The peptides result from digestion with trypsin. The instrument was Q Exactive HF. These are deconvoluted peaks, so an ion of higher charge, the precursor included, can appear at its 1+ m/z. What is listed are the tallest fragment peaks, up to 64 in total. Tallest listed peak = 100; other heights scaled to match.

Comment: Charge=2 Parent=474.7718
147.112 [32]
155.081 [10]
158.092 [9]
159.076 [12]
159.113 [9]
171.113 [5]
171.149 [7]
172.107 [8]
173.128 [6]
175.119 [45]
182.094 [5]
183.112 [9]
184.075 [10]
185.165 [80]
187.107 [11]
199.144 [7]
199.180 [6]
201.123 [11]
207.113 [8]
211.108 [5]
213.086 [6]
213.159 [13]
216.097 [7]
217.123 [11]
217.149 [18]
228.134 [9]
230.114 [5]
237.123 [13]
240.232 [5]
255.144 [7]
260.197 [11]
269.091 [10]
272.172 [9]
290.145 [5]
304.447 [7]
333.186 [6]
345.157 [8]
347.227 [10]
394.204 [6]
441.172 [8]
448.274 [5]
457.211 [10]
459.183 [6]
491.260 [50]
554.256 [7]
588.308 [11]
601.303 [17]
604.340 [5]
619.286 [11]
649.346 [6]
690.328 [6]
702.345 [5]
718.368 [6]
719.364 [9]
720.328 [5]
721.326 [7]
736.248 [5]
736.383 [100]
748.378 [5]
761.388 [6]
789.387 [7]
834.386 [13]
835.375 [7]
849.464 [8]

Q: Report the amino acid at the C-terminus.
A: The residue is lysine (K).

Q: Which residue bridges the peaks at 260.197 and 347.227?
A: They sit 87.030 apart, and that matches serine (S) (residue mass 87.032).

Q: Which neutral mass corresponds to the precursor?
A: Subtract 1.00728 from the m/z and multiply the result by 2: 947.529 Da.

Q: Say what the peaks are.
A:
mz,ion
147.112,y1
260.197,y2
347.227,y3
448.274,y4
649.346,y6
736.383,y7
849.464,y8
213.159,b2
718.368,y7-H2O
185.165,a2

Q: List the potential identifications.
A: VISSNTSLK [near certain]

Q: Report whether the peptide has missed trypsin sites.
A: No missed cleavages.